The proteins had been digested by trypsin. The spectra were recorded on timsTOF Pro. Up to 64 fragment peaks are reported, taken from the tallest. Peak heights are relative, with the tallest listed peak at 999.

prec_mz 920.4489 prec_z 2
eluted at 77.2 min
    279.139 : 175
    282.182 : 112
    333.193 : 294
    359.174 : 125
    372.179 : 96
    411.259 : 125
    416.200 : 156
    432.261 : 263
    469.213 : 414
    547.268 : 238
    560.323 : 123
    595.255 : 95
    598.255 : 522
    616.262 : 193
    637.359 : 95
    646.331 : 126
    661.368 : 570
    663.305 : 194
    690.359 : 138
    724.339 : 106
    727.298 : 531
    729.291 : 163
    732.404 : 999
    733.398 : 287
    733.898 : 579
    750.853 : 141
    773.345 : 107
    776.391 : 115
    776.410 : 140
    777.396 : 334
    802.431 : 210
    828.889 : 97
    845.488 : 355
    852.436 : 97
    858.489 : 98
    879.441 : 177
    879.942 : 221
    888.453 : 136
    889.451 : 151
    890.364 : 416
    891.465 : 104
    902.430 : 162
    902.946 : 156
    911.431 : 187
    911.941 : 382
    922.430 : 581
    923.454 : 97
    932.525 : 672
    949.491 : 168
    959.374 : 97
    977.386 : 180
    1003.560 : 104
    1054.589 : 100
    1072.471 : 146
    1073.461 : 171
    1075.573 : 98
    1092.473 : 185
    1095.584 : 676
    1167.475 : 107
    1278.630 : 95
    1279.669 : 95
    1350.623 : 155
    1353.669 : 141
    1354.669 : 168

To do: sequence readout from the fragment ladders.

The precursor sits at m/z 920.4489 with charge 2+, so the neutral mass is 1838.883 Da.

Reading the y ions from the C-terminus, with water plus a proton (19.018) as the start:
y2 333.193: +314.175 = tentatively K + W, order unknown
y3 432.261: +99.068 = V
y4 560.323: +128.062 = Q
y5 661.368: +101.045 = T
y6 732.404: +71.036 = A
y7 845.488: +113.084 = L/I
y8 932.525: +87.037 = S
y9 1095.584: +163.059 = Y
y11 1353.669: +258.085 = tentatively E + E
Last y ion to MH+: 486.22 = a gap, not read here

Together the steps give [486.22][258.085]YSLATQV[314.175], with each open stretch written as its mass. Any L could be I.

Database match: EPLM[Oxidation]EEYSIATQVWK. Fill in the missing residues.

EPLM[Oxidation] weighs 486.215, for the gap of 486.22.
EE weighs 258.085, for the gap of 258.085.
WK weighs 314.174, for the gap of 314.175.
The peptide's calculated mass is 1838.876 Da.

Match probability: 0.99
Marked peaks: [(333.193, "y2"), (432.261, "y3"), (560.323, "y4"), (661.368, "y5"), (732.404, "y6"), (845.488, "y7"), (932.525, "y8"), (1095.584, "y9"), (1353.669, "y11"), (750.853, "y12(2+)"), (616.262, "b5"), (469.213, "b4-18"), (598.255, "b5-18"), (727.298, "b6-18"), (890.364, "b7-18"), (977.386, "b8-18"), (888.453, "precursor-64(2+)"), (911.941, "precursor-17(2+)"), (1354.669, "y11 iso1")]